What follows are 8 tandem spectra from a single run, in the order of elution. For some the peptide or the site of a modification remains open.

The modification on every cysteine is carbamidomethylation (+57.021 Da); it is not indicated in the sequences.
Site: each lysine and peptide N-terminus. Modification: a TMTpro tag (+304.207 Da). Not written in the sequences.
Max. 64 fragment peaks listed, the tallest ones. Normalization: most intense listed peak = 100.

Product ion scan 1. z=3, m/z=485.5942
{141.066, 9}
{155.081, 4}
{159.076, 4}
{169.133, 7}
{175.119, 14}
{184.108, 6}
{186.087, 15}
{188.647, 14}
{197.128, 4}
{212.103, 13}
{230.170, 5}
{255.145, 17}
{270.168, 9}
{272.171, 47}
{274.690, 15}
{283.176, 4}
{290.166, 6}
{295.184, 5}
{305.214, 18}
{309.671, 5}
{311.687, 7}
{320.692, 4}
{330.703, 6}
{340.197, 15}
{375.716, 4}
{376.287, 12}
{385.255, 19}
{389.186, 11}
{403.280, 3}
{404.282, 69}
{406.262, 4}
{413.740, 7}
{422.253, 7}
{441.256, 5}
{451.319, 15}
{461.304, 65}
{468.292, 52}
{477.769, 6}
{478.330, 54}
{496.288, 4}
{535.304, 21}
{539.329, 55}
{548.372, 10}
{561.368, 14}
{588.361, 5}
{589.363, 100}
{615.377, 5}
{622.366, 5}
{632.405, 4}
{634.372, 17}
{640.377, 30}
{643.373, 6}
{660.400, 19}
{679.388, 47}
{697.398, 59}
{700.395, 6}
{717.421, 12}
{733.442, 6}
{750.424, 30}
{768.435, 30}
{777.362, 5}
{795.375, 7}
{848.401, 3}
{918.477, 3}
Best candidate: VGQAGTAT[+79.9663]LPR (confidence 99%)
Modified residues: phosphorylation on T8 | Calculated mass: 1453.7615 Da | Backbone bonds with an ion: 8 of 10 | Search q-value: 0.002 | Organism: Homo sapiens | Termini: one end was not made by the enzyme
Marked peaks: [(175.119, "y1 +R"), (272.171, "y2 +P"), (385.255, "y3 +L"), (795.375, "y7"), (404.282, "b1 +V"), (461.304, "b2 +G"), (589.363, "b3 +Q"), (660.400, "b4 +A"), (717.421, "b5 +G"), (255.145, "y2-NH3"), (468.292, "y4-H3PO4"), (539.329, "y5-H3PO4"), (270.168, "y5-H3PO4^2"), (640.377, "y6-H3PO4"), (320.692, "y6-H3PO4^2"), (697.398, "y7-H3PO4"), (777.362, "y7-H2O"), (389.186, "y7-H2O^2"), (768.435, "y8-H3PO4"), (848.401, "y8-H2O"), (643.373, "b4-NH3"), (700.395, "b5-NH3"), (376.287, "a1"), (561.368, "a3"), (632.405, "a4"), (141.066, "internal-GT-H2O"), (159.076, "internal-GT"), (186.087, "internal-GQ"), (305.214, "cleaved tag")]

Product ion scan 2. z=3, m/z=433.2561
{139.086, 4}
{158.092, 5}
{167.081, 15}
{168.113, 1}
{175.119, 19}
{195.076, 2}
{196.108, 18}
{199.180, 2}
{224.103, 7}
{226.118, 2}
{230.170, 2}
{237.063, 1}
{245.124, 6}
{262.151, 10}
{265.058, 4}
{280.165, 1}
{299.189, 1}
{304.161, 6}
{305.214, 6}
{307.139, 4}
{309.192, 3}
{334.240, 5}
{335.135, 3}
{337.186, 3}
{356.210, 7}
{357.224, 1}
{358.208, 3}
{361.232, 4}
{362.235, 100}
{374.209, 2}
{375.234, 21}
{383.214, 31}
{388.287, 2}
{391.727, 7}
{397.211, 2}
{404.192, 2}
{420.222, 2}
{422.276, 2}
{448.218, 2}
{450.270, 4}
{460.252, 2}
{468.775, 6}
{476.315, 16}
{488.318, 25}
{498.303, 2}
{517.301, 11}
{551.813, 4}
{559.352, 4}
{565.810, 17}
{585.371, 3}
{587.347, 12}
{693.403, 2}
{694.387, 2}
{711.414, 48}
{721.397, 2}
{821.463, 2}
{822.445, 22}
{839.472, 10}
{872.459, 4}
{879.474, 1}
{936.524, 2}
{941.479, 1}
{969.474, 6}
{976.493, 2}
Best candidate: GPQGS[-18.0106]PLLSR (confidence 90%)
Modified residues: dehydration on S5 | Calculated mass: 1296.7475 Da | Backbone bonds with an ion: 8 of 9 | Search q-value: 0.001 | Organism: Homo sapiens
Marked peaks: [(175.119, "y1 +R"), (262.151, "y2 +S"), (375.234, "y3 +L"), (488.318, "y4 +L"), (585.371, "y5 +P"), (711.414, "y7 +GS[-18.0106]"), (356.210, "y7^2"), (839.472, "y8 +Q"), (936.524, "y9 +P"), (362.235, "b1 +G"), (587.347, "b3 +PQ"), (158.092, "y1-NH3"), (245.124, "y2-NH3"), (357.224, "y3-H2O"), (358.208, "y3-NH3"), (693.403, "y7-H2O"), (694.387, "y7-NH3"), (821.463, "y8-H2O"), (822.445, "y8-NH3"), (460.252, "y9-NH3^2"), (334.240, "a1"), (559.352, "a3"), (139.086, "internal-S[-18.0106]P-CO"), (167.081, "internal-S[-18.0106]P"), (224.103, "internal-GS[-18.0106]P"), (226.118, "internal-PQ"), (280.165, "internal-S[-18.0106]PL"), (337.186, "internal-GS[-18.0106]PL"), (305.214, "cleaved tag")]

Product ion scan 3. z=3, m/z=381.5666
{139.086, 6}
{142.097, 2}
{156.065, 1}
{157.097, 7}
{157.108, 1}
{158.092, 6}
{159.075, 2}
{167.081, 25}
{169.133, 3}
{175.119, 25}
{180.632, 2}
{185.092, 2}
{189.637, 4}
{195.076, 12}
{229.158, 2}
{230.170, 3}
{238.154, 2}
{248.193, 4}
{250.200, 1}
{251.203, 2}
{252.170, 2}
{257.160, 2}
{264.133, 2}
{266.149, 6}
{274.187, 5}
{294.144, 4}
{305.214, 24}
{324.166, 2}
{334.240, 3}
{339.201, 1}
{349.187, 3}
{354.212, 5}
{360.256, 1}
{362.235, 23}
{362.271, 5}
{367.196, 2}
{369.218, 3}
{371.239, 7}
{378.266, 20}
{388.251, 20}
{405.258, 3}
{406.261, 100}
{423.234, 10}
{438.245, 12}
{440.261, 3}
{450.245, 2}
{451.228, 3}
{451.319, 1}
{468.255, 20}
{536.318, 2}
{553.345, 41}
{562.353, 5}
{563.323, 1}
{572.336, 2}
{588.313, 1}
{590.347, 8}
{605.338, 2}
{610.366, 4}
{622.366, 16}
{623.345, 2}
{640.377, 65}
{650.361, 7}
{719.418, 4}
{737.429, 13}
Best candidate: TPSIS[-18.0106]PVR (confidence 90%)
Modified residues: dehydration on S5 | Calculated mass: 1141.6780 Da | Backbone bonds with an ion: 7 of 7 | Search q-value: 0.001 | Organism: Homo sapiens
Marked peaks: [(175.119, "y1 +R"), (274.187, "y2 +V"), (371.239, "y3 +P"), (440.261, "y4 +S[-18.0106]"), (553.345, "y5 +I"), (640.377, "y6 +S"), (737.429, "y7 +P"), (369.218, "y7^2"), (406.261, "b1 +T"), (590.347, "b3 +PS"), (157.108, "y1-H2O"), (158.092, "y1-NH3"), (257.160, "y2-NH3"), (354.212, "y3-NH3"), (423.234, "y4-NH3"), (536.318, "y5-NH3"), (622.366, "y6-H2O"), (623.345, "y6-NH3"), (719.418, "y7-H2O"), (572.336, "b3-H2O"), (378.266, "a1"), (562.353, "a3"), (139.086, "internal-S[-18.0106]P-CO"), (157.097, "internal-PS-CO"), (167.081, "internal-S[-18.0106]P"), (185.092, "internal-PS"), (266.149, "internal-S[-18.0106]PV"), (367.196, "internal-PSIS[-18.0106]"), (305.214, "cleaved tag")]

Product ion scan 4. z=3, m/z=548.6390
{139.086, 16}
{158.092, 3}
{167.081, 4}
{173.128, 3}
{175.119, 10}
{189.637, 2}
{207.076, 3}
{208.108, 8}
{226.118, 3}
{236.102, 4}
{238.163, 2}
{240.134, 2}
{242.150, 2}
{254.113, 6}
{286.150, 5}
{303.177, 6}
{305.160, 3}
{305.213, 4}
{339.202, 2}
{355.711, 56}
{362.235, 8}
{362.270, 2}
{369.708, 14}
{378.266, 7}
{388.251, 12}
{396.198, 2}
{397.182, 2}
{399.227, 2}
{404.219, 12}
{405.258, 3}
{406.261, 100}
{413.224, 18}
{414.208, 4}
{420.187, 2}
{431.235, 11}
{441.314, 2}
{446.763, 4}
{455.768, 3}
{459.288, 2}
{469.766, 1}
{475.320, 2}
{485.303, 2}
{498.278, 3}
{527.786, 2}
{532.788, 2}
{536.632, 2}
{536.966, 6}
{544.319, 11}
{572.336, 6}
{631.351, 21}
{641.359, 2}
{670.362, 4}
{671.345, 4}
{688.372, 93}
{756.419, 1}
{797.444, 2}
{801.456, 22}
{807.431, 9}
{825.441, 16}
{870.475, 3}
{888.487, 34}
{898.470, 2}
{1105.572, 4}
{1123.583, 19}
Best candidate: TPSS[-18.0106]PSLGSLQQR (confidence 45%); or TPS[-18.0106]SPSLGSLQQR (confidence 40%); or anything else (confidence 15%)
Organism: Homo sapiens
Marked peaks (best match): [(175.119, "y1 +R"), (303.177, "y2 +Q"), (431.235, "y3 +Q"), (544.319, "y4 +L"), (631.351, "y5 +S"), (688.372, "y6 +G"), (801.456, "y7 +L"), (888.487, "y8 +S"), (527.786, "y10^2 +S[-18.0106]P"), (406.261, "b1 +T"), (756.419, "b5"), (158.092, "y1-NH3"), (286.150, "y2-NH3"), (413.224, "y3-H2O"), (414.208, "y3-NH3"), (670.362, "y6-H2O"), (671.345, "y6-NH3"), (870.475, "y8-H2O"), (1123.583, "y11-H2O"), (485.303, "b2-H2O"), (572.336, "b3-H2O"), (641.359, "b4-H2O"), (825.441, "b6-H2O"), (378.266, "a1"), (475.320, "a2"), (139.086, "internal-S[-18.0106]P-CO"), (167.081, "internal-S[-18.0106]P"), (236.102, "internal-PSS[-18.0106]-H2O"), (242.150, "internal-LQ"), (254.113, "internal-PSS[-18.0106]"), (305.213, "cleaved tag")]

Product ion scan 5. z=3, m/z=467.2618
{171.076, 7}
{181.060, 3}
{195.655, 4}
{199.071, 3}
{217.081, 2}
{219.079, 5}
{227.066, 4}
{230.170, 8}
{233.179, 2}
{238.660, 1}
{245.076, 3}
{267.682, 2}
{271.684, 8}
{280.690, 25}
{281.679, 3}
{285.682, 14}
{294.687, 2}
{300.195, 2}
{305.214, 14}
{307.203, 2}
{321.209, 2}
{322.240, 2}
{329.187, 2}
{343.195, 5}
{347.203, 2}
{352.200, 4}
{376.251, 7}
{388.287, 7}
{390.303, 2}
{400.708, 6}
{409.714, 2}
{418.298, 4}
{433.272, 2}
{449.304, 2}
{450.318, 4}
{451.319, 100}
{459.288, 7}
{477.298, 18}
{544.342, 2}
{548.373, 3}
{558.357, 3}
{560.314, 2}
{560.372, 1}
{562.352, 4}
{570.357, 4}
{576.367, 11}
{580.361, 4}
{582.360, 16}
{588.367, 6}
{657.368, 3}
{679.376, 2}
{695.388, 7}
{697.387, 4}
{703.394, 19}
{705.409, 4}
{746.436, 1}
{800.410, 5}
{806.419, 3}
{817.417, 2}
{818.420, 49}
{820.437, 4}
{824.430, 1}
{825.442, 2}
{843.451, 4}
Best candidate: IS[-18.0106]TDDMK (confidence 60%); or IST[-18.0106]DDMK (confidence 30%)
Organism: Homo sapiens
Marked peaks (best match): [(451.319, "y1 +K"), (582.360, "y2 +M"), (697.387, "y3 +D"), (418.298, "b1 +I"), (588.367, "b3 +S[-18.0106]T"), (703.394, "b4 +D"), (818.420, "b5 +D"), (679.376, "y3-H2O"), (570.357, "b3-H2O"), (800.410, "b5-H2O"), (390.303, "a1"), (560.372, "a3"), (171.076, "internal-S[-18.0106]T"), (199.071, "internal-TD-H2O"), (217.081, "internal-TD"), (305.214, "cleaved tag")]

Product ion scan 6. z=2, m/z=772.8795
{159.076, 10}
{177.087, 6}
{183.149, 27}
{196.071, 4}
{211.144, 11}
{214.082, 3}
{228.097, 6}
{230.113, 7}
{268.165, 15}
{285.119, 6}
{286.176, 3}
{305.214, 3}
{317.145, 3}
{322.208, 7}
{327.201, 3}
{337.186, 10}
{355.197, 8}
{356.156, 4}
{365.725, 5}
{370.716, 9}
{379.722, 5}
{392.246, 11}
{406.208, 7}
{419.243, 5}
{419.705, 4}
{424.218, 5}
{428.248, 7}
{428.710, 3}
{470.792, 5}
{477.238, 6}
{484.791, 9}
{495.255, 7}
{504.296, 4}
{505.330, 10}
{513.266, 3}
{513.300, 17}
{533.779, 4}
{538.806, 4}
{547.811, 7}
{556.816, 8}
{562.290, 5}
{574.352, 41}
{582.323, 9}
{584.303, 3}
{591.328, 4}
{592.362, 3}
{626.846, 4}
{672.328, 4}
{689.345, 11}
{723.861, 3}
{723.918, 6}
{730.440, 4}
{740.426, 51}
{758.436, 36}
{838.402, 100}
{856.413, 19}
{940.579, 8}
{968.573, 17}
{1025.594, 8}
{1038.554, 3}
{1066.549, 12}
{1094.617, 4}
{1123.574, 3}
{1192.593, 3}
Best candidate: SLS[+79.9663]PSPLGSSAAS (confidence 99%)
Modified residues: phosphorylation on S3 | Calculated mass: 1543.7456 Da | Backbone bonds with an ion: 7 of 12 | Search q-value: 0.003 | Organism: Homo sapiens | Termini: one end was not made by the enzyme
Marked peaks: [(177.087, "y2 +AS"), (689.345, "y8"), (392.246, "b1 +S"), (505.330, "b2 +L"), (672.328, "b3 +S[+79.9663]"), (856.413, "b5 +PS"), (1066.549, "b7 +PL"), (1123.574, "b8 +G"), (159.076, "y2-H2O"), (230.113, "y3-H2O"), (317.145, "y4-H2O"), (574.352, "b3-H3PO4"), (758.436, "b5-H3PO4"), (838.402, "b5-H2O"), (968.573, "b7-H3PO4"), (1025.594, "b8-H3PO4"), (1192.593, "b9-H2O"), (1038.554, "a7"), (183.149, "internal-PL-CO"), (211.144, "internal-PL"), (268.165, "internal-PLG"), (355.197, "internal-SPLG"), (513.266, "internal-PLGSSA"), (305.214, "cleaved tag")]

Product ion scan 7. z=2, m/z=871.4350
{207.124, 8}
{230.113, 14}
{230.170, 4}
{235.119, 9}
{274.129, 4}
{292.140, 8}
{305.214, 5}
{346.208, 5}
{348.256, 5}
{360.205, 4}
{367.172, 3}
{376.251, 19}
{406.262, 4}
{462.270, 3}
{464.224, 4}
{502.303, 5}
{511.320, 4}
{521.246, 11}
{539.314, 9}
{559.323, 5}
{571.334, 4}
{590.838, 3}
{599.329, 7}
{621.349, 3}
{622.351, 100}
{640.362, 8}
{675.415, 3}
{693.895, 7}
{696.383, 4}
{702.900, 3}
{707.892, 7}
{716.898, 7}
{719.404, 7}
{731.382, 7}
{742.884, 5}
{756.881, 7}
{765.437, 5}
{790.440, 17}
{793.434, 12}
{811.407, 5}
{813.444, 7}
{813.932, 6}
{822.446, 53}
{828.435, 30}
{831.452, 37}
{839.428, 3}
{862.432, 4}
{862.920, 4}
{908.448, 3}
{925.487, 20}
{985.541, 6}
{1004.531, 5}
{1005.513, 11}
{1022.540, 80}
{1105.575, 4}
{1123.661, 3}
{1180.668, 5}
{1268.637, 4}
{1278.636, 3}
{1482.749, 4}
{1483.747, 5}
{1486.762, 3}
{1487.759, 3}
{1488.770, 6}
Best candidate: AYT[+79.9663]PPPPLGPHPN (confidence 99%)
Modified residues: phosphorylation on T3 | Calculated mass: 1740.8561 Da | Backbone bonds with an ion: 10 of 12 | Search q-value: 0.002 | Organism: Homo sapiens | Termini: one end was not made by the enzyme
Marked peaks: [(230.113, "y2 +PN"), (367.172, "y3 +H"), (464.224, "y4 +P"), (521.246, "y5 +G"), (731.382, "y7 +PL"), (828.435, "y8 +P"), (925.487, "y9 +P"), (1022.540, "y10 +P"), (376.251, "b1 +A"), (539.314, "b2 +Y"), (1278.636, "b9"), (756.881, "b11^2 +PH"), (811.407, "y8-NH3"), (1005.513, "y10-NH3"), (1105.575, "y11-H3PO4"), (1268.637, "y12-H3PO4"), (622.351, "b3-H3PO4"), (719.404, "b4-H3PO4"), (1180.668, "b9-H3PO4"), (707.892, "b11-H3PO4^2"), (348.256, "a1"), (511.320, "a2"), (822.446, "precursor-H3PO4^2"), (862.432, "precursor-H2O^2"), (862.920, "precursor-NH3^2"), (207.124, "internal-PH-CO"), (235.119, "internal-PH"), (292.140, "internal-GPH"), (462.270, "internal-PPPLG"), (502.303, "internal-PPPPL"), (559.323, "internal-PPPPLG"), (599.329, "internal-PPLGPH"), (305.214, "cleaved tag")]

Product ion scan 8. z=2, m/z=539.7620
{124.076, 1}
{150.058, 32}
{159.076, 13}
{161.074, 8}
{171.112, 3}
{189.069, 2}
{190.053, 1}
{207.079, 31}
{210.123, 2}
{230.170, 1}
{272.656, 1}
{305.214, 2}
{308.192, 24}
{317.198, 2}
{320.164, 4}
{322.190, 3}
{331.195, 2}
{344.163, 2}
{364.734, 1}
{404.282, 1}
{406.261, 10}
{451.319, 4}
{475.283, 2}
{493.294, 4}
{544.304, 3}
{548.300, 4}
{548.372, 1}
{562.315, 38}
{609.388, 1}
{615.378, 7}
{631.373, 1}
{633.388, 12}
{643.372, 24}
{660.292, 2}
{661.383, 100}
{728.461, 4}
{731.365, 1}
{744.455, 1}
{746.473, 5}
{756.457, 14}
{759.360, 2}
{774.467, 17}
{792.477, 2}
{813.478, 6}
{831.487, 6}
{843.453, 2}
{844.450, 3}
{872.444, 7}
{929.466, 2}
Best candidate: TSS[+79.9663]VLGM (confidence 95%)
Modified residues: phosphorylation on S3 | Calculated mass: 1077.5102 Da | Backbone bonds with an ion: 6 of 6 | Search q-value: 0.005 | Organism: Homo sapiens | Termini: one end was not made by the enzyme
Marked peaks: [(150.058, "y1 +M"), (207.079, "y2 +G"), (320.164, "y3 +L"), (406.261, "b1 +T"), (493.294, "b2 +S"), (660.292, "b3 +S[+79.9663]"), (759.360, "b4 +V"), (872.444, "b5 +L"), (929.466, "b6 +G"), (189.069, "y2-H2O"), (475.283, "b2-H2O"), (562.315, "b3-H3PO4"), (661.383, "b4-H3PO4"), (774.467, "b5-H3PO4"), (831.487, "b6-H3PO4"), (731.365, "a4"), (844.450, "a5"), (171.112, "internal-LG"), (305.214, "cleaved tag")]

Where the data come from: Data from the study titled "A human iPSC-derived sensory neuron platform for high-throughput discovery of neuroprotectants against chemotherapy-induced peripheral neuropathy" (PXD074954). The specimen is from Homo sapiens. Recorded for this sample: run type: fraction series; extract: Fe-NTA phosphopeptide enrichment; fraction: 4. Peptides were generated by digestion with trypsin. The measurements used Orbitrap Ascend as the mass spectrometer and HCD for fragmentation.